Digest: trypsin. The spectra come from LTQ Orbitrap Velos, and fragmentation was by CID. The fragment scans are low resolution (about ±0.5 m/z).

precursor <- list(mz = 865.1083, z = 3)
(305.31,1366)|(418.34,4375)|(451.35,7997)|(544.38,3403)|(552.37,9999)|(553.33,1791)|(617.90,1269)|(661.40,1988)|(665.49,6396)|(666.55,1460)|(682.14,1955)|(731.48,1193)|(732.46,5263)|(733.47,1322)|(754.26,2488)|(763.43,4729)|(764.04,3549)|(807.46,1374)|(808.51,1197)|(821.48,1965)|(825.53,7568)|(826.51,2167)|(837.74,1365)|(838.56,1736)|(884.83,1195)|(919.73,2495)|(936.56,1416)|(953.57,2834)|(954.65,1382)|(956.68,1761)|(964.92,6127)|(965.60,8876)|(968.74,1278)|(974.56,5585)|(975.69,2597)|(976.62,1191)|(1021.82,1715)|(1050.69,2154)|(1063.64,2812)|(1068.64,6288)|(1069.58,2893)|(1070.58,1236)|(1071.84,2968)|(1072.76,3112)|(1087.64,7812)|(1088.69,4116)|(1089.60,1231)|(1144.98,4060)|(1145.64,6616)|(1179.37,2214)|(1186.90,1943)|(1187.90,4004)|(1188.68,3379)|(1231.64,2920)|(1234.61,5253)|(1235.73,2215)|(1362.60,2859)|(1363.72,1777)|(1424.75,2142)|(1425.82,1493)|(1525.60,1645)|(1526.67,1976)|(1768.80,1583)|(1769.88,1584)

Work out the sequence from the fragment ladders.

Taking the precursor at m/z 865.1083 with its charge of 3+, we get a neutral mass of 2592.303 Da.

Beginning at water plus a proton (19.018), read the y ions from the C-terminus:
y1 451.35: +432.33 = K(+304.21)
y2 552.37: +101.02 = T
y3 665.49: +113.12 = L/I
y4 825.53: +160.04 = C(+57.02)
y5 953.57: +128.04 = Q
y6 1068.64: +115.07 = D
y7 1231.64: +163.00 = Y
Difference between MH+ and the last y ion: 1361.67 = an open gap

b ladder (N-terminus first), start = proton (1.007):
b1 418.34: +417.33 = L/I with the terminal +304.21
b3 661.40: +243.06 = a gap that may be D + Q, or E + N, or G + W, or R + S (this step gives no order)
b4 732.46: +71.06 = A
b6 974.56: +242.10 = a gap that may be E + L/I, or N + Q (this step gives no order)
b7 1087.64: +113.08 = L/I
b8 1234.61: +146.97 = possibly F, or M(+15.99)
b9 1362.60: +127.99 = Q
b 1768.80: +406.20 = an open gap

These singly charged ions give only part of the sequence: (+304.21)-L[gap 243.06]A[gap 242.10]L[gap 146.97]QYDQC(+57.02)LTK(+304.21). Each L may be isoleucine.

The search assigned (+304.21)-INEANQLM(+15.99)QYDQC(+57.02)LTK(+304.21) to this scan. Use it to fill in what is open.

243.06 = NE (calculated 243.086)
242.10 = NQ (calculated 242.102)
146.97 = M(+15.99) (calculated 147.035)
Whole peptide: calculated 2592.314 Da, measured 2592.303.

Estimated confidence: very high
What each peak is: y(1) at 451.35, y(2) at 552.37, y(3) at 665.49, y(4) at 825.53, y(5) at 953.57, y(6) at 1068.64, y(7) at 1231.64, b(1) at 418.34, b(3) at 661.40, b(4) at 732.46, b(6) at 974.56, b(7) at 1087.64, b(7)^2 at 544.38, b(8) at 1234.61, b(8)^2 at 617.90, b(9) at 1362.60, b(9)^2 at 682.14, b(10)^2 at 763.43, b(12) at 1768.80, b(12)^2 at 884.83, b(13)^2 at 964.92, b(14)^2 at 1021.82, y(4)-H2O at 807.46, y(5)-NH3 at 936.56, y(6)-H2O at 1050.69, y(9)^2 or b(10)-H2O^2 at 754.26, y(2) isotope at 553.33, y(3) isotope at 666.55, b(4) isotope at 733.47, y(4) isotope at 826.51, y(5) isotope at 954.65, b(6) isotope at 975.69, y(6) isotope at 1069.58, b(8) isotope at 1235.73, b(9) isotope at 1363.72, b(12) isotope at 1769.88